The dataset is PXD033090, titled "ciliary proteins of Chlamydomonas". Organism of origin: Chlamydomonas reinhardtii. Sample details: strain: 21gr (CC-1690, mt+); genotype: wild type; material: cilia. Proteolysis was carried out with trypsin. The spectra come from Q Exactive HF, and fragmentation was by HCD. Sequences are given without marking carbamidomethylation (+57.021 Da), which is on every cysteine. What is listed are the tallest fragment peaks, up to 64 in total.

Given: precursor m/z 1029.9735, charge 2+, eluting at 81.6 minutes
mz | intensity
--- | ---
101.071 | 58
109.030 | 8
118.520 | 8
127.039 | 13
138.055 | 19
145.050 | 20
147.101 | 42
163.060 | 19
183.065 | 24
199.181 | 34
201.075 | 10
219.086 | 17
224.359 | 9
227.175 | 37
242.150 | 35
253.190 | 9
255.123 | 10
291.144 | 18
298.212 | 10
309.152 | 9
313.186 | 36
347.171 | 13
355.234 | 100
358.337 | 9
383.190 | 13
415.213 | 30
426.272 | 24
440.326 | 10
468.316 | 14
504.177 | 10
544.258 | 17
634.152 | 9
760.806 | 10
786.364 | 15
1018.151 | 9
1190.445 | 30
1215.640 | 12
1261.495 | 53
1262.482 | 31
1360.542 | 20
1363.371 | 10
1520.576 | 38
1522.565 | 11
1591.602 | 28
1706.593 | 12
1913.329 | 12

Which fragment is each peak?
415.213 → y(3) +HMK
544.258 → y(4) +E
786.364 → y(6) +NQ
1190.445 → y(9) +CED
1261.495 → y(10) +A
1360.542 → y(11) +V
1520.576 → y(12) +C
760.806 → y(12)(2+)
1591.602 → y(13) +A
227.175 → b(2) +IL
355.234 → b(3) +Q
468.316 → b(4) +L
199.181 → a(2)
440.326 → a(4)
242.150 → internal-LQ
313.186 → internal-QLA
426.272 → internal-LQLA
101.071 → imm. Q

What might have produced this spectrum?
ILQLACVACEDNQEHMK
Posterior probability: 99%
Competing matches: none close

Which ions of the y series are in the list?
y3, y4, y6, y9, y10, y11, y12 and y13.

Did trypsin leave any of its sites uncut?
No site was missed.

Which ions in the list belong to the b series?
b2, b3 and b4.